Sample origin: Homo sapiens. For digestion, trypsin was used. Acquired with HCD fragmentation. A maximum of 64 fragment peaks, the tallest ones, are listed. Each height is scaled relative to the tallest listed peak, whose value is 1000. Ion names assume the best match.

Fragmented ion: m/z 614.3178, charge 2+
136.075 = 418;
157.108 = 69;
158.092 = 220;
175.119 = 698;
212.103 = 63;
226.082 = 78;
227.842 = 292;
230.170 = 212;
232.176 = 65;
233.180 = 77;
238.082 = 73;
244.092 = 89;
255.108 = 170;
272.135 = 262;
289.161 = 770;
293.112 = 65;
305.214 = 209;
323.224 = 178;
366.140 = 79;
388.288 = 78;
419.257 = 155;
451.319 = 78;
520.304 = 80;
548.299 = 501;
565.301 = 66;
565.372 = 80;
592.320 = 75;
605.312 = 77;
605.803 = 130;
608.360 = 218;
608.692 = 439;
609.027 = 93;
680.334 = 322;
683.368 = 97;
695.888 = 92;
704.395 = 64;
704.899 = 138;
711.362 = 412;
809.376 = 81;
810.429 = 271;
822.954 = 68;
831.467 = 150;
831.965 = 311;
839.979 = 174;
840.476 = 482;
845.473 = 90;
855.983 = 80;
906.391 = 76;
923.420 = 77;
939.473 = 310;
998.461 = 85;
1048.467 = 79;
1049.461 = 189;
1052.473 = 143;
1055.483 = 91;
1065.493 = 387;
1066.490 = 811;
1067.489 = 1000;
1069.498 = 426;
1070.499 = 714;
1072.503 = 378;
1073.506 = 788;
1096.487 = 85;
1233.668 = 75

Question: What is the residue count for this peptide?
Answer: It contains 7 residues.

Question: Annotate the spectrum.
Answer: 289.161 y2+, 175.119 y1+, 548.299 b2+, 136.075 Imm-Y, 711.362 b3+, 680.334 y5+, 939.473 b5+, 810.429 b4+, 272.135 y2-NH3+, 158.092 y1-NH3+, 305.214 whole tag, 419.257 b1+, 605.803 parent-NH3++, 683.368 a3+, 809.376 y6+, 520.304 a2+, 605.312 parent-H2O++, 157.108 y1-H2O+

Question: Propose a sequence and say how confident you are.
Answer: (tmtpro)-NEYVENR, 0.99

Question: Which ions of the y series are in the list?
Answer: y1, y2, y5 and y6.

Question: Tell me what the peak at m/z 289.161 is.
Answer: m/z 289.161 is identified as y2+, representing the last 2 residues (NR), charge 1+.